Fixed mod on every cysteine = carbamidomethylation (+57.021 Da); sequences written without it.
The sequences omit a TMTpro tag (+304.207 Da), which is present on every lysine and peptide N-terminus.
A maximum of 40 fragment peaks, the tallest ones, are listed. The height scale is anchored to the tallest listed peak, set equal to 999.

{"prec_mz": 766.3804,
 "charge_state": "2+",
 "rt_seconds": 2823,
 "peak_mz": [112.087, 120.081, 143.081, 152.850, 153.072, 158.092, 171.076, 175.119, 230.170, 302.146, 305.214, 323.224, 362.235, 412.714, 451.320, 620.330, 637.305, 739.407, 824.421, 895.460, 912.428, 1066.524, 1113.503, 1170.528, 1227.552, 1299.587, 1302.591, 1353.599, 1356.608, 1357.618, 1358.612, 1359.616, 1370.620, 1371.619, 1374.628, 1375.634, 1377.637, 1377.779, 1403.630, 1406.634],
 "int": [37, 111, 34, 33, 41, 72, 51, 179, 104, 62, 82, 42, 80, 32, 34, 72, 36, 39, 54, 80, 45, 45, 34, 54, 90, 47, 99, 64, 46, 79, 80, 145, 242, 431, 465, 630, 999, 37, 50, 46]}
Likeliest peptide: GGGGSFGAGGGFGSR
P(correct): 99%
Lower-ranked matches: none found
Chemical formula: C59[13C]7H99N19[15N]2O21; Theoretical neutral mass: 1530.7500 Da; Error: -2.4 ppm; Backbone bonds with an ion: 7 of 14; Protein match: Keratin, type II cytoskeletal 1 (KRT1, P04264); Residues: 51-65; Protein's organism: Homo sapiens; Observed mass: 1530.746 Da; Cleavage: one end was not made by the enzyme; Stretches of unproven order: G3-S5, F6-G7, F12-S14
Peak identities: 175.119 -> y1, 120.081 -> F immonium, 305.214 -> whole tag, 362.235 -> b1, 895.460 -> b8, 158.092 -> y1-NH3, 620.330 -> b5, 302.146 -> y3-NH3, 1170.528 -> y14, 824.421 -> b7, 912.428 -> y10, 1066.524 -> b11, 112.087 -> R-NH3 immonium, 637.305 -> y7, 1113.503 -> y13

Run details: The sample is from Homo sapiens. Proteins were cut into peptides with trypsin. The measurements used Orbitrap Exploris 480 as the mass spectrometer and HCD for fragmentation.